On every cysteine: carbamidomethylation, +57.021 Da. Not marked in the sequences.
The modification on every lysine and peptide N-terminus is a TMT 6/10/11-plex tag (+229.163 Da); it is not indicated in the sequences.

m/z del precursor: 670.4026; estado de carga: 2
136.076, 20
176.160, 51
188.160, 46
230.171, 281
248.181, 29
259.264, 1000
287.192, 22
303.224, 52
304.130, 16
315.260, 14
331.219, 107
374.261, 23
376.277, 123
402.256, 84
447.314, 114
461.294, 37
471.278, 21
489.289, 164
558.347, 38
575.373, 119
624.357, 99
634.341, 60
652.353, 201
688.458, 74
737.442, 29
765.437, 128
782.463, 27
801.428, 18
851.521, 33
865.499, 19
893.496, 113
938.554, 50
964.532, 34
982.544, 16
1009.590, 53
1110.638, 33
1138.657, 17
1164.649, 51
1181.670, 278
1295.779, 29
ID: TASYIQAK
Match confidence: 99%
Other possibilities: n/a
Modified residues: only the fixed ones | Calculated mass: 1338.7913 Da | Bond coverage: 7 of 7 | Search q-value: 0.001 | Observed mass: 1338.791 Da | Termini: one end was not made by the enzyme | Order not fixed by the main ion series: none
Assigned peaks: y1 +K = 376.277 | y2 +A = 447.314 | y3 +Q = 575.373 | y4 +I = 688.458 | y5 +Y = 851.521 | y6 +S = 938.554 | y7 +A = 1009.590 | b1 +T = 331.219 | b2 +A = 402.256 | b3 +S = 489.289 | b4 +Y = 652.353 | b5 +I = 765.437 | b6 +Q = 893.496 | b7 +A = 964.532 | y3-NH3 = 558.347 | b3-H2O = 471.278 | b4-H2O = 634.341 | a1 = 303.224 | a2 = 374.261 | a3 = 461.294 | a4 = 624.357 | a5 = 737.442 | a6 = 865.499 | immonium Y = 136.076 | intact tag = 230.171

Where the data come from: The sample derives from Bacillus subtilis PY79. The sample: strain: PY79; material: mature spores; extract: high pH reversed-phase peptide fraction; fraction: 4. Digested with trypsin. MS/MS acquired on Orbitrap Fusion.